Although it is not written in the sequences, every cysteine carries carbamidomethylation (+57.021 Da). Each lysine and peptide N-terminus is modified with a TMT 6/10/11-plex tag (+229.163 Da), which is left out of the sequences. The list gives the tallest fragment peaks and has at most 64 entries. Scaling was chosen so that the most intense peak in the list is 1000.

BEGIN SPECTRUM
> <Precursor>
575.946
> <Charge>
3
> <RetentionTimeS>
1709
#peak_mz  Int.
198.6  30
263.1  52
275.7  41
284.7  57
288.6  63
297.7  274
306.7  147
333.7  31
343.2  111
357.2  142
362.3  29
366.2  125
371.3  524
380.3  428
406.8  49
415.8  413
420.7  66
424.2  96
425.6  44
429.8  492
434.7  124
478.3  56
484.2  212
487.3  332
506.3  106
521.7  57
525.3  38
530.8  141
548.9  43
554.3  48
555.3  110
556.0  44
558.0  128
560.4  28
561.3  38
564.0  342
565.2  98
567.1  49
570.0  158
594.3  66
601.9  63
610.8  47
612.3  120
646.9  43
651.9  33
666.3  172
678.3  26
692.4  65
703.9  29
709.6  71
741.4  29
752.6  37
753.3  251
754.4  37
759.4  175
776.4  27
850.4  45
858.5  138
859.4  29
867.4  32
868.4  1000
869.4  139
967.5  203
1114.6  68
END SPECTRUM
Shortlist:
1. GHTSFVN(deam)SCYPAR 0.99
Mods: deamidation on N7; Calculated mass: 1724.8143 Da; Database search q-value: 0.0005; Taxon: Homo sapiens; Order not fixed by the main ion series: G1-H2, P11-A12
What each peak is:
263.1: b3^2+
306.7: b4^2+
333.7: y5^2+
343.2: y3
380.3: b5^2+
424.2: b2
429.8: b6^2+
434.7: y7^2+
484.2: y8^2+
487.3: b7^2+
506.3: y4
525.3: b3
530.8: b8^2+
558.0: y9^2+
570.0: parent-H2O^3+
594.3: b4-H2O
610.8: b9^2+
612.3: b4
651.9: y11^2+
666.3: y5
692.4: b10^2+
753.3: y6
754.4: y6 isotope
759.4: b5
776.4: b12^2+
850.4: y7-H2O
858.5: b6
859.4: b6 isotope
868.4: y7
869.4: y7 isotope
967.5: y8
1114.6: y9

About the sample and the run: This sample is of Homo sapiens origin. The sample: run type: fraction series; strain: Jurkat; material: cells; health: T-cell acute lymphoblastic leukemia cell line; time: 4 hours; tmt channels: vehicle (DMSO) x3, ALV1 1 µM, ALV2 1 µM; fraction: 7. Digestion of the proteins employed trypsin. Instrument used: Orbitrap Fusion Lumos. Fragmentation used: CID. Fragment masses are of low resolution, good to about 0.5 m/z.